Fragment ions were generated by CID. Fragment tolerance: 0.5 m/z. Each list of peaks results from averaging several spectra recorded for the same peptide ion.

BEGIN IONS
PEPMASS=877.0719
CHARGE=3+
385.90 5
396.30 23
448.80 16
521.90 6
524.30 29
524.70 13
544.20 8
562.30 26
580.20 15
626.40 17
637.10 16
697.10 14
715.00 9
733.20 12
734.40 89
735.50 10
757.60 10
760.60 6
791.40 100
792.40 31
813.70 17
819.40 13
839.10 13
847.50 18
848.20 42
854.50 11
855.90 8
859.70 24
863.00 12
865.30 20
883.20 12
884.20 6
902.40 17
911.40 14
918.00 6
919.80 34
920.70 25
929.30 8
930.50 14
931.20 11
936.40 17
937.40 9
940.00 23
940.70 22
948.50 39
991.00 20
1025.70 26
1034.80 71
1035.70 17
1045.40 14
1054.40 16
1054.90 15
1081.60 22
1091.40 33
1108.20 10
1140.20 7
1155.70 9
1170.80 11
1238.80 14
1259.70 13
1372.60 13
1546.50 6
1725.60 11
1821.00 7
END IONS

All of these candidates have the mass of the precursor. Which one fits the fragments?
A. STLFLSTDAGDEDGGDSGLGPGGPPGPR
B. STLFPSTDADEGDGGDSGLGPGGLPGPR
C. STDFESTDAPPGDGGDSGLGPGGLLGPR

Answer: A (STLFLSTDAGDEDGGDSGLGPGGPPGPR).

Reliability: near certain
Peak labels: y(9)++ at 396.30; y(12)++ at 524.70; b(5)-H2O at 544.20; b(5) at 562.30; y(6) at 580.20; y(16)++ at 697.10; y(8) at 734.40; y(8) 13C at 735.50; y(9) at 791.40; y(9) 13C at 792.40; y(19)++ at 847.50; b(18)-H2O++ at 854.50; b(8) at 865.30; y(20)++ at 883.20; b(19)++ at 919.80; b(9) at 936.40; b(9) 13C at 937.40; y(21)++ at 940.70; b(20)++ at 948.50; y(22)++ at 991.00; b(22)++ or y(23)-H2O++ at 1025.70; y(23)++ at 1034.80; b(23)++ at 1054.40; y(24)++ at 1091.40; y(25)-H2O++ at 1155.70; b(18) at 1725.60